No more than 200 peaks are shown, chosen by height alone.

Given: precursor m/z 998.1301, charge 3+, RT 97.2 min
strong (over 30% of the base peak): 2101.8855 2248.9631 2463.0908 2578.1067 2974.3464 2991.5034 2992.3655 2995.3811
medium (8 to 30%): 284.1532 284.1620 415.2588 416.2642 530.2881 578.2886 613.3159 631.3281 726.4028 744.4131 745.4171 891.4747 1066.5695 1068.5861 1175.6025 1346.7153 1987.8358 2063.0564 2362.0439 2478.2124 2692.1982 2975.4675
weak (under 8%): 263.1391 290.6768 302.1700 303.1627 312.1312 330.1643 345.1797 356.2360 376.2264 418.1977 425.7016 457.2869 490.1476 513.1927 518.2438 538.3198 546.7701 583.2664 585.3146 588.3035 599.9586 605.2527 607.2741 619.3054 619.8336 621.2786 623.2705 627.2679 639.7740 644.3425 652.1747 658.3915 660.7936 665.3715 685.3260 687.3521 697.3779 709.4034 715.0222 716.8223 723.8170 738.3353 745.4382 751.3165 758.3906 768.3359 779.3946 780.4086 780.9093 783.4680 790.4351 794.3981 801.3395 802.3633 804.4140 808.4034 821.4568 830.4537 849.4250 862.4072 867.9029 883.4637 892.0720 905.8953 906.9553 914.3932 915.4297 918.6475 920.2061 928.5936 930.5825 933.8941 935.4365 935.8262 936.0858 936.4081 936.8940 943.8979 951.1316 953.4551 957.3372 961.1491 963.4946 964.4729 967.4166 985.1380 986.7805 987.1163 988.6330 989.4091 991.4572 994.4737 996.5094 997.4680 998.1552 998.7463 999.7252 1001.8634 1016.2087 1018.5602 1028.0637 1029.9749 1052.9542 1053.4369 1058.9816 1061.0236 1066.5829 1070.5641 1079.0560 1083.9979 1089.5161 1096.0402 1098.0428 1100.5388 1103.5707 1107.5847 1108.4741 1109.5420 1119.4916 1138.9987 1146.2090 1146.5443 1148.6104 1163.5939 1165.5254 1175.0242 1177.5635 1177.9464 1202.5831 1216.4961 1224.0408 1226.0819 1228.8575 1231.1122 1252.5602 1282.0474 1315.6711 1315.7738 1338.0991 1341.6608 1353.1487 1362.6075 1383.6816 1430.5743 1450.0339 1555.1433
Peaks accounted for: y9 = 1089.5161, y15^2+ = 943.8979, y16 +T = 1987.8358, y17 +N = 2101.8855, y18 +F = 2248.9631, y20 +TL = 2463.0908, y21 +D = 2578.1067, y23^3+ +LI = 935.4365, b3 +STL = 302.1700, b4 +I = 415.2588, b5 +D = 530.2881, b6 +T = 631.3281, b7 +L = 744.4131, b8 +F = 891.4747, b20 = 2362.0439, b3-18 = 284.1620, b6-18 = 613.3159, b7-18 = 726.4028, precursor = 2992.3655, int. SSH = 312.1312, int. IDT = 330.1643, b7 isotope = 745.4171
Call: STLIDTLFNTNFEDYESSHFC(+71.04)PNVK
Certainty: very likely
Also possible: n/a
Molecular formula: C133H194N32O45S
Precursor mass error: +2.9 ppm
Explained intensity: 40%
Backbone bonds with an ion: 11 of 24
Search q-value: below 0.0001
Protein match: Septin-10 (SEPTIN10, Q9P0V9)
Protein positions: 80-104
Residues the ladder does not order: S1-T2, N11-E16, S17-F20, C21-K25

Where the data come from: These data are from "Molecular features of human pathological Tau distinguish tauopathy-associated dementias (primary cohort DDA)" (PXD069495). Origin (species): Homo sapiens. The sample: material: cerebral cortex; clinical group: Alzheimer disease; extract: sarkosyl-insoluble fraction. The protease here was trypsin. Data were collected on timsTOF Pro.